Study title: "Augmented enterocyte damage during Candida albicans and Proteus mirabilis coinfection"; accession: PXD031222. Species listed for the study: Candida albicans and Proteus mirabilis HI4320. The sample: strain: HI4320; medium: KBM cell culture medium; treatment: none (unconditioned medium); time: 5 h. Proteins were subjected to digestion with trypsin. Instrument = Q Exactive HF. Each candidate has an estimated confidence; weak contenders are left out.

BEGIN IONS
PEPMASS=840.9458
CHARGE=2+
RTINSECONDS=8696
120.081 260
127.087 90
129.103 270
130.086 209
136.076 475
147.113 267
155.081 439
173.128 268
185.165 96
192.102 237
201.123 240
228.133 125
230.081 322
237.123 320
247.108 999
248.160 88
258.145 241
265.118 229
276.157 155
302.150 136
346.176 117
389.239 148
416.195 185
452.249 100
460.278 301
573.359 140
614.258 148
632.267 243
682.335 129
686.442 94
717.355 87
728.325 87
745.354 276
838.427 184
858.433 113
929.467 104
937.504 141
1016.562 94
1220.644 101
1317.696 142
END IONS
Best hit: YTVPGFNSEIIALEK
Match probability: 0.99
Mods: none
Formula: C78H121N17O24
Calculated mass: 1679.8770 Da
Share of listed intensity explained: 73%
Observed mass: 1679.877 Da
Order taken from the database: Y1-T2, G5-F6, N7-E9
Explained peaks: y1 = 147.113, y2 = 276.157, y3 = 389.239, y4 = 460.278, y5 = 573.359, y6 = 686.442, y9 = 1016.562, y11 = 1220.644, y12 = 1317.696, b2 = 265.118, y1-H2O = 129.103, y1-NH3 = 130.086, y2-H2O = 258.145, b2-H2O = 247.108, b3-H2O = 346.176, a2 = 237.123, int. PG-CO = 127.087, int. PG = 155.081, int. TV-CO = 173.128, int. TV = 201.123, int. PGF = 302.150, int. PGFN = 416.195, int. PGFNSE = 632.267, immonium F = 120.081, immonium Y = 136.076